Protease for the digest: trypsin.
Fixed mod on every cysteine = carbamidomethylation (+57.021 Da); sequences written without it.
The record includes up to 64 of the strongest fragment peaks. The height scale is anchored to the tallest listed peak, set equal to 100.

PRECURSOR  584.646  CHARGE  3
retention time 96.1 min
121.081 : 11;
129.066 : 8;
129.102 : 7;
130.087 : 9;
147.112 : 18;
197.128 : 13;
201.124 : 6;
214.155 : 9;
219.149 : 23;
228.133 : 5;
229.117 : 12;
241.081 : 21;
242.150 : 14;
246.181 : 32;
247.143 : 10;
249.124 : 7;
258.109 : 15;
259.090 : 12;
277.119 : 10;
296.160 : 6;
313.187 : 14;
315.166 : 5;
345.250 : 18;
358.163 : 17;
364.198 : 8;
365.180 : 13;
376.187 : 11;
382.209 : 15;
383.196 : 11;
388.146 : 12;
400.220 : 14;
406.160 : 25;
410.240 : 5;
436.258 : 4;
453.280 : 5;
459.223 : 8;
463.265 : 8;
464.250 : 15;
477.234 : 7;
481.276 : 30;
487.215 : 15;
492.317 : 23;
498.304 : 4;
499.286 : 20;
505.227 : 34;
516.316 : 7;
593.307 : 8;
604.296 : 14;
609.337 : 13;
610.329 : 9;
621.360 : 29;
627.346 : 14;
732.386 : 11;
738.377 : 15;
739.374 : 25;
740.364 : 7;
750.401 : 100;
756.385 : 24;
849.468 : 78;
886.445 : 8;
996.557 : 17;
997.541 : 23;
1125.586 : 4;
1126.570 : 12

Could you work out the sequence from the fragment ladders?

Taking the precursor at m/z 584.646 with its charge of 3+, we get a neutral mass of 1750.916 Da.

The y series goes from the C-terminus, and its starting value is water plus a proton (19.018):
y1 147.112: +128.094 = K
y2 246.181: +99.069 = V
y3 345.250: +99.069 = V
y4 492.317: +147.067 = F
y5 621.360: +129.043 = E
y6 750.401: +129.041 = E
y7 849.468: +99.067 = V
y9 1125.586: +276.118 = a gap that could be E + F
Last y ion to whole peptide (MH+): 626.34 = a gap (residues unknown)

b series | from N-terminus | start H+ (1.007):
b2 242.150: +241.143 = a gap that could be L/I + Q
b3 313.187: +71.037 = A
b4 400.220: +87.033 = S
b5 499.286: +99.066 = V
b6 627.346: +128.060 = Q
b7 756.385: +129.039 = E

From b 756.385, y 849.468 and the neutral mass: 147.08 = F

Together the steps give [241.143 Da]ASVQEFVEEFVVK, with each open stretch written as its mass.

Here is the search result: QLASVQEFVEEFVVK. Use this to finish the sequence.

QL weighs 241.143, for the gap of 241.143.
The peptide's calculated mass is 1750.914 Da.

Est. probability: 99%
Peak assignments: {"y_1-H2O": 129.102, "y_1-NH3": 130.087, "y_1": 147.112, "internal-VE-CO": 201.124, "a_2": 214.155, "internal-FV-CO": 219.149, "internal-VQ": 228.133, "internal-VE": 229.117, "b_2": 242.150, "y_2": 246.181, "internal-FV": 247.143, "internal-EF-CO": 249.124, "internal-QE": 258.109, "internal-EF": 277.119, "b_3-NH3": 296.160, "b_3": 313.187, "internal-SVQ": 315.166, "y_3": 345.250, "internal-VEE": 358.163, "internal-EFV": 376.187, "b_4-H2O": 382.209, "b_4-NH3": 383.196, "b_4": 400.220, "internal-EEF": 406.160, "b_5-H2O": 481.276, "y_4": 492.317, "b_5": 499.286, "internal-EFVE": 505.227, "b_6-H2O": 609.337, "b_6-NH3": 610.329, "y_5": 621.360, "b_6": 627.346, "y_6-H2O": 732.386, "b_7-H2O": 738.377, "y_6": 750.401, "b_7": 756.385, "y_7": 849.468, "y_9": 1125.586}